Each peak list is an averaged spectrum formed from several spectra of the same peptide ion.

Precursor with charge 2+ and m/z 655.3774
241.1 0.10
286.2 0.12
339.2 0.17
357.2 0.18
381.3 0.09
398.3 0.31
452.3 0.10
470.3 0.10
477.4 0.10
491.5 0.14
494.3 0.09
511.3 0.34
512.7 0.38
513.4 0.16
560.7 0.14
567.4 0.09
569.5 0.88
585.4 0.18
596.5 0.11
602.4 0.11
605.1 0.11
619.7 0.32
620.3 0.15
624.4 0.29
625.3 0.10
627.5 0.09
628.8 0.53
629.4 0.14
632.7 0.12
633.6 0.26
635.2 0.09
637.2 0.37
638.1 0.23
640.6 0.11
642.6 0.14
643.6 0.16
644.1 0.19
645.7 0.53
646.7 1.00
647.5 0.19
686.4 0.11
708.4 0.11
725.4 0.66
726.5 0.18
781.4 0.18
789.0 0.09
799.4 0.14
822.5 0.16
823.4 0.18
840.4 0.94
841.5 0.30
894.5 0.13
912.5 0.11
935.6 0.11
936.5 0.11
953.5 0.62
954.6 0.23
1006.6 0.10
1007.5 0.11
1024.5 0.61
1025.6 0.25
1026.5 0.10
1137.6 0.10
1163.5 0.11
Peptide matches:
1. TAIALDTILNHK 99%
Chemical formula: C58H100N16O18 | Calculated mass: 1308.7402 Da | Bond coverage: 9 of 11 | Protein: ATP synthase subunit alpha, mitochondrial (atp1, P24487) | Position in protein: 204-215
Labelled peaks: 286.2 (b(3)) | 339.2 (b(4)-18) | 357.2 (b(4)) | 398.3 (y(3)) | 452.3 (b(5)-18) | 470.3 (b(5)) | 477.4 (y(8)^2+) | 494.3 (y(4)-17) | 511.3 (y(4)) | 512.7 (y(9)^2+) | 567.4 (b(6)-18) | 569.5 (y(10)^2+) | 585.4 (b(6)) | 624.4 (y(5)) | 625.3 (y(5) iso1) | 646.7 (p-18^2+) | 686.4 (b(7)) | 708.4 (y(6)-17) | 725.4 (y(6)) | 726.5 (y(6) iso1) | 781.4 (b(8)-18) | 799.4 (b(8)) | 823.4 (y(7)-17) | 840.4 (y(7)) | 841.5 (y(7) iso1) | 894.5 (b(9)-18) | 912.5 (b(9)) | 936.5 (y(8)-17) | 953.5 (y(8)) | 954.6 (y(8) iso1) | 1006.6 (y(9)-18) | 1007.5 (y(9)-17) | 1024.5 (y(9)) | 1025.6 (y(9) iso1) | 1137.6 (y(10)) | 1163.5 (b(11))

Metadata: The specimen is from Schizosaccharomyces pombe. Which fragmentation method? CID. Fragment masses are of low resolution, good to about 0.5 m/z.